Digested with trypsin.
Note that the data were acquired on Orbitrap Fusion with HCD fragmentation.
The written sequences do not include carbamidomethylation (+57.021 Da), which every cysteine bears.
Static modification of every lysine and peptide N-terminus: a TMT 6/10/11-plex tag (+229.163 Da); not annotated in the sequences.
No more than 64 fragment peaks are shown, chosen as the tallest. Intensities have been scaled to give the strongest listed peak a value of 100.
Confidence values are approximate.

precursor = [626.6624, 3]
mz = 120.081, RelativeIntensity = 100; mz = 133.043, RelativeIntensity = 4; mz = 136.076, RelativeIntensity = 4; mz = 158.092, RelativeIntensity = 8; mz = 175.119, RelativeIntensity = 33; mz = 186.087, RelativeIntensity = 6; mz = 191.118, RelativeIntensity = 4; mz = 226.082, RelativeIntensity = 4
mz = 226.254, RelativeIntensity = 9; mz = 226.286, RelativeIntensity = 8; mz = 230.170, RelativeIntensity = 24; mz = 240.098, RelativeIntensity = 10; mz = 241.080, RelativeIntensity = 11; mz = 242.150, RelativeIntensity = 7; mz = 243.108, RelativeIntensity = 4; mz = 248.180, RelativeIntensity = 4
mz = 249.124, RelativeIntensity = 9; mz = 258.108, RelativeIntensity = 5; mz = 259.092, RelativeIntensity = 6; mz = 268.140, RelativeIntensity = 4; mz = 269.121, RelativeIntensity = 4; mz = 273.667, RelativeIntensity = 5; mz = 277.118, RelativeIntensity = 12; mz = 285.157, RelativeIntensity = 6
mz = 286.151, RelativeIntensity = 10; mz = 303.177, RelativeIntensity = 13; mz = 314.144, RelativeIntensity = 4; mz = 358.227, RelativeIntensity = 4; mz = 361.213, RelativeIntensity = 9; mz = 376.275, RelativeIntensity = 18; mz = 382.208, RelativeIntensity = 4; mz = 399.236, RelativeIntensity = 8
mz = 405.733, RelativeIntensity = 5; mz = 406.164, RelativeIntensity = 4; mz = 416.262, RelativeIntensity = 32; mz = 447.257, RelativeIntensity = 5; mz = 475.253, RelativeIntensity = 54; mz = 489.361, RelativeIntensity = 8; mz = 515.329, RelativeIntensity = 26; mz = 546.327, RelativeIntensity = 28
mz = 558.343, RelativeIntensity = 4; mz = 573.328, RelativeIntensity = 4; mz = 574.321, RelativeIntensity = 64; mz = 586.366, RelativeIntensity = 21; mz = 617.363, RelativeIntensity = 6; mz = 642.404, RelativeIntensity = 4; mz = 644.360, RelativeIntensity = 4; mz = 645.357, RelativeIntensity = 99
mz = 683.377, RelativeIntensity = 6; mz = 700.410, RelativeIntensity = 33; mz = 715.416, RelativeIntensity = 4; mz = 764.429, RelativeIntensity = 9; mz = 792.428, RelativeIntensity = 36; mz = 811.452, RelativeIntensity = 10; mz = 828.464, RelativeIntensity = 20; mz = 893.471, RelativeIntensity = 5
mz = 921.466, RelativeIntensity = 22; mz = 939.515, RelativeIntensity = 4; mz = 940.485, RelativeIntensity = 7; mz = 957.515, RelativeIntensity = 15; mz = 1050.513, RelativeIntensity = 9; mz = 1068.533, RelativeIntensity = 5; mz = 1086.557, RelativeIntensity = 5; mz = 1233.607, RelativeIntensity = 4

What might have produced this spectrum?
#1 MNVAFEEQNAVLQR (0.99)

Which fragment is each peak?
175.12 y1 +R
303.18 y2 +Q
416.26 y3 +L
515.33 y4 +V
586.37 y5 +A
700.41 y6 +N
828.46 y7 +Q
957.52 y8 +E
1086.56 y9 +E
361.21 b1 +M
475.25 b2 +N
574.32 b3 +V
645.36 b4 +A
792.43 b5 +F
921.47 b6 +E
1050.51 b7 +E
158.09 y1-NH3
286.15 y2-NH3
399.24 y3-NH3
683.38 y6-NH3
940.49 y8-NH3
1068.53 y9-H2O
447.26 a2
546.33 a3
617.36 a4
764.43 a5
893.47 a6
186.09 int(NA)
240.10 int(EQ-H2O)
241.08 int(EE-H2O)
242.15 int(LQ)
243.11 int(QN)
249.12 int(FE-CO)
258.11 int(EQ)
259.09 int(EE)
277.12 int(FE)
285.16 int(NVA)
314.14 int(QNA)
406.16 int(FEE)
120.08 immonium F
230.17 whole tag

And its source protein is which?
SWI/SNF-related matrix-associated actin-dependent regulator of chromatin subfamily E member 1-related (HMG20B, Q9P0W2), residues 209 to 222.

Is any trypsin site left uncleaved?
None were missed.

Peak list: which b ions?
b1, b2, b3, b4, b5, b6 and b7.